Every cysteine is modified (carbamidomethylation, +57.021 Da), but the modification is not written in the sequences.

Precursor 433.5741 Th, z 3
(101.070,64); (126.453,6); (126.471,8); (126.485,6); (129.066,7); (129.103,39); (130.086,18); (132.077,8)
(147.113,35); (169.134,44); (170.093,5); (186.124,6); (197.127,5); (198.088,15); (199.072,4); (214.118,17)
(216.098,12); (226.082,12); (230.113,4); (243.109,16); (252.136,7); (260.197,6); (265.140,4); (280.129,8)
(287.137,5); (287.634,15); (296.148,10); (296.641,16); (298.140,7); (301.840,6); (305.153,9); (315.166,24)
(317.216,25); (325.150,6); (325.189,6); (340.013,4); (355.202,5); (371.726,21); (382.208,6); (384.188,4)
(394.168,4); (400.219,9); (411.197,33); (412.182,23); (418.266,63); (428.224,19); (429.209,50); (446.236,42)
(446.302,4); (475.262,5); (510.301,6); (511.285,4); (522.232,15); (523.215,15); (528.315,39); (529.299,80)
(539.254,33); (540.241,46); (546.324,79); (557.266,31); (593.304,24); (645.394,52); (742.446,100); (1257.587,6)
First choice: QSVNQPVQTGLK
Conf.: 99%
Elemental formula: C55H95N17O19; Calculated monoisotopic mass: 1297.6990 Da; Precursor error: +1.1 ppm; Explained intensity: 77%; Backbone bonds with an ion: 10 of 11; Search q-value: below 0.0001; Organism: Sordaria macrospora; Measured neutral mass: 1297.700 Da; Residues whose order the peaks leave open: Q1-S2
Peak assignments: a1 101.07 | y1-H2O 129.10 | y1-NH3 130.09 | y1 147.11 | internal-PV-CO 169.13 | internal-VN-CO 186.12 | internal-PV 197.13 | b2-H2O 198.09 | b2-NH3 199.07 | internal-VN 214.12 | b2 216.10 | internal-QT 230.11 | internal-NQ 243.11 | y2 260.20 | internal-QTG 287.14 | b3-NH3 298.14 | b3 315.17 | y3 317.22 | internal-QPV 325.19 | y7 2+ 371.73 | internal-QTGL 400.22 | b4-H2O 411.20 | b4-NH3 412.18 | y4 418.27 | b4 429.21 | y5-H2O 528.32 | y5-NH3 529.30 | b5-H2O 539.25 | b5-NH3 540.24 | y5 546.32 | b5 557.27 | y6 645.39 | y7 742.45

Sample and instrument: Organism: Sordaria macrospora. Sample details: strain: R19027 (wild type); genotype: wild type; genome: PRJNA391581; material: mycelium; time: 7 days; medium: BMM liquid medium; method: trypsin digestion, pH 8. For digestion, trypsin was used.